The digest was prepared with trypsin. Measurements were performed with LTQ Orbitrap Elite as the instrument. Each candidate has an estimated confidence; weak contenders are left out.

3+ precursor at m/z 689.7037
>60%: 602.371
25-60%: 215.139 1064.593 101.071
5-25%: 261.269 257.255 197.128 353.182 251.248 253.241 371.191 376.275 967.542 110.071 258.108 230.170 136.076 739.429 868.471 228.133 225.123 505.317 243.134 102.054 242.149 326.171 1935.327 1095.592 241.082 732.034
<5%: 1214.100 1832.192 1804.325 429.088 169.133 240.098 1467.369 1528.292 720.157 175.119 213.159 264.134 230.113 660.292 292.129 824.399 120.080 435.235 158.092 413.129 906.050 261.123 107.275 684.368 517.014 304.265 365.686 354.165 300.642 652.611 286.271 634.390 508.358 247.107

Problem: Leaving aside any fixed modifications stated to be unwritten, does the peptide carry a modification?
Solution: Yes. Mods: a TMT 6/10/11-plex tag on K15.

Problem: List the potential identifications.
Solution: ELQELVQYPVEHPEK[+229.1629] (prob. 0.99)

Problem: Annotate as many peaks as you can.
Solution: y1 = 376.275; y2 = 505.317; y3 = 602.371; y4 = 739.429; y5 = 868.471; y6 = 967.542; y7 = 1064.593; b2 = 243.134; b3 = 371.191; b2-H2O = 225.123; b3-H2O = 353.182; b3-NH3 = 354.165; a1 = 102.054; a2 = 215.139; internal PV-CO = 169.133; internal PV = 197.128; internal LV = 213.159; internal VQ = 228.133; internal QE-CO = 230.113; internal QE-H2O = 240.098; internal LQ = 242.149; internal QE = 258.108; internal YP = 261.123; internal QY-CO = 264.134; internal QY = 292.129; internal PVE = 326.171; Imm-Q = 101.071; Imm-H = 110.071; Imm-Y = 136.076; intact tag = 230.170

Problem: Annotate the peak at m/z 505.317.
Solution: What appears at m/z 505.317 is y2, namely the last 2 residues (EK), charge 1+.

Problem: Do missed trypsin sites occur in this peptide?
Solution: No, none.